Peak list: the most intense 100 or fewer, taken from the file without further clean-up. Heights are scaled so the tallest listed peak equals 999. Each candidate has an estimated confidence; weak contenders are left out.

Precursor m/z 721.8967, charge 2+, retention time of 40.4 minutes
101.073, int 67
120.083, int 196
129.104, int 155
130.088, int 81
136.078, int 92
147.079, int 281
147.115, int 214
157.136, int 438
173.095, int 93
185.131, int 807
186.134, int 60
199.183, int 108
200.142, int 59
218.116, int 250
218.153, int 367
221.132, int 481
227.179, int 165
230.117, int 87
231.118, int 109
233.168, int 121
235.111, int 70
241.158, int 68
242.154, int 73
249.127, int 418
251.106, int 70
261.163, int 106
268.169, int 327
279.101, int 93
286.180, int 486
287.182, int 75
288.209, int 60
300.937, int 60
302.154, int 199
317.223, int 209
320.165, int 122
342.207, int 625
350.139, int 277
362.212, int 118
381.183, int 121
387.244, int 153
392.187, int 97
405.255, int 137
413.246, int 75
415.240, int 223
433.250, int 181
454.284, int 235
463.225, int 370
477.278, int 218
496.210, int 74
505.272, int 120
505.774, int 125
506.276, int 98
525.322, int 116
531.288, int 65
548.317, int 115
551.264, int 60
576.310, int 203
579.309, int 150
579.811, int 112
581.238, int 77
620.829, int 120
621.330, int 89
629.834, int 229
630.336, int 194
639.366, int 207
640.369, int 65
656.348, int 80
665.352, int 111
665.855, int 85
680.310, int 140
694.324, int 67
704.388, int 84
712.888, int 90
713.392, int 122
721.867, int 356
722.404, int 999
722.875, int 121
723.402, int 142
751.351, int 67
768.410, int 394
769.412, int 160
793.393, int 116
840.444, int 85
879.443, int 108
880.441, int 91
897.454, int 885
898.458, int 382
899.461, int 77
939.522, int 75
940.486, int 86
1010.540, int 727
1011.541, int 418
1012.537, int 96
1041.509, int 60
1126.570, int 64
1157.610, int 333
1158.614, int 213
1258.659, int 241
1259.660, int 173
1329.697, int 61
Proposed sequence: IATFLEENAHVAK, 99%
PTMs: none
Molecular formula: C65H103N17O20
Precursor mass error: +15.5 ppm
Bonds covered: 12 of 12
Order not shown by the fragments: none
Annotated peaks: 897.45: y8, 185.13: b2, 1010.54: y9, 286.18: b3, 221.13: int. TF-CO, 157.14: a2, 1011.54: y9 M+1, 249.13: int. TF, 768.41: y7, 898.46: y8 M+1, 218.15: y2, 1157.61: y10, 268.17: b3-H2O, 1258.66: y11, 454.28: y4, 629.83: y11++, 415.24: b4-H2O, 147.12: y1, 1158.61: y10 M+1, 317.22: y3, 639.37: y6, 302.15: int. ATF-H2O, 120.08: imm(F), 630.34: y11++ M+1, 433.25: b4, 1259.66: y11 M+1, 769.41: y7 M+1, 129.10: y1-H2O, 579.31: y10++, 405.26: a4, 505.77: y9++, 320.17: int. ATF, 713.39: parent-H2O++ M+1, 233.17: int. FL-CO, 620.83: y11-H2O++, 362.21: int. TFL, 525.32: y5, 579.81: y10++ M+1, 665.35: y12++, 231.12: int. TF-H2O, 879.44: y8-H2O, 261.16: int. FL, 506.28: y9++ M+1, 1012.54: y9 M+2, 173.10: int. AT, 880.44: y8-H2O M+1, 712.89: parent-H2O++, 621.33: y11-H2O++ M+1, 665.86: y12++ M+1, 130.09: y1-NH3, 656.35: y12-H2O++, 899.46: y8 M+2, 287.18: b3 M+1, 640.37: y6 M+1, 1126.57: b10, 1329.70: y12, 186.13: b2 M+1, 200.14: y2-H2O

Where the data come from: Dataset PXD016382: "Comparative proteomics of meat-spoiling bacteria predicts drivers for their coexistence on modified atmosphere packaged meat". Experimental condition: material: bacterial cells; medium: meat simulation medium; time: exponential growth phase. Enzyme: trypsin. Setup: Q Exactive HF-X, HCD.